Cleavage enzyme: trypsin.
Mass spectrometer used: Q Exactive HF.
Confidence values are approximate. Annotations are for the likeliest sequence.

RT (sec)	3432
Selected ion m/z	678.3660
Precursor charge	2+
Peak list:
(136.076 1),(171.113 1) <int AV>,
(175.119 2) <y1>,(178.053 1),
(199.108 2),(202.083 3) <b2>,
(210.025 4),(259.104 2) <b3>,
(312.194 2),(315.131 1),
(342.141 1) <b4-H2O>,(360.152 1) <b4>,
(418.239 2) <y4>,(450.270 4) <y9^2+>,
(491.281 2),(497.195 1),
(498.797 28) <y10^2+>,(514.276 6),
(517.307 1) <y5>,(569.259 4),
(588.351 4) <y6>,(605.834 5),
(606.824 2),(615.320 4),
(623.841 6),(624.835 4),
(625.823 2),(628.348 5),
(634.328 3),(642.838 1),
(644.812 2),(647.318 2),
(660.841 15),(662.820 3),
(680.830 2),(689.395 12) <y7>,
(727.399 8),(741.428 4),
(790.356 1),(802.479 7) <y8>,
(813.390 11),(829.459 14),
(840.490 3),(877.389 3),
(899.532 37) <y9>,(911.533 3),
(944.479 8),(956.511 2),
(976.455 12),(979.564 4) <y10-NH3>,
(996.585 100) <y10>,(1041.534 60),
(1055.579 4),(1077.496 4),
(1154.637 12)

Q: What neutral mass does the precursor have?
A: Mass (neutral) 1354.717 Da, computed as (m/z − 1.00728) × 2.

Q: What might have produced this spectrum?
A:
  NSGTPPLTAVGSVR | 0.99
Apparently also in the isolation window: TPLPDTLTPNQR [z=2] - 199.108: b2, 312.194: b3, 514.276: y4, 615.320: y5, 829.459: y7, 944.479: y8, 1041.534: y9